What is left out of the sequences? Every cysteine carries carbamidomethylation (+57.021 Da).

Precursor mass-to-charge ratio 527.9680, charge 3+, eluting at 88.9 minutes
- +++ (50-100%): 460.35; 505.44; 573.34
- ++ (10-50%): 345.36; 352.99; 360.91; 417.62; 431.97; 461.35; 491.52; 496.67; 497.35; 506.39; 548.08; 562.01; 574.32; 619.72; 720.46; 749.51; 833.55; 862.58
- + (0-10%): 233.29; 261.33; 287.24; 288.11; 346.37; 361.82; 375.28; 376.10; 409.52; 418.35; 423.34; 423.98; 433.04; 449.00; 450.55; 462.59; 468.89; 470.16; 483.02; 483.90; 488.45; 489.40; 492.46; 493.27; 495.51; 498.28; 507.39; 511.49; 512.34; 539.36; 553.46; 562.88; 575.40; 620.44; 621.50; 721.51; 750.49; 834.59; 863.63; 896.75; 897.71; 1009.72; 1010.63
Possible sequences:
* ALHWLQLFLDGLR - 0.99
Modified residues: none
Chemical formula: C76H116N20O17
Precursor error: -0.4 ppm
Matched intensity: 71%
Backbone bonds with an ion: 5 of 12
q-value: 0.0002
Protein: Ceramide-1-phosphate transfer protein (Cptp, Q8BS40)
Protein positions: 116-128
Neutral mass: 1580.882 Da
Peak assignments: 287.24: y_5++; 345.36: y_3; 360.91: y_6++; 375.28: b_6++; 417.62: y_7++; 431.97: b_7++; 460.35: y_4; 461.35: y_4 13C; 505.44: b_8++; 562.01: b_9++; 573.34: y_5; 574.32: y_5 13C; 619.72: b_10++; 720.46: y_6; 721.51: y_6 13C; 749.51: b_6; 750.49: b_6 13C; 833.55: y_7; 834.59: y_7 13C; 862.58: b_7; 863.63: b_7 13C; 1009.72: b_8; 1010.63: b_8 13C

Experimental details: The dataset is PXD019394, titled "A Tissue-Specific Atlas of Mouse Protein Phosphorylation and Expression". Organism of origin: Mus musculus. The sample: run type: fraction series; material: brain; extract: whole proteome, in-gel tryptic digest; fraction: 11. Protease used: trypsin. MS/MS on LTQ Orbitrap, fragmentation by CID. Fragment m/z values are accurate only to about 0.5.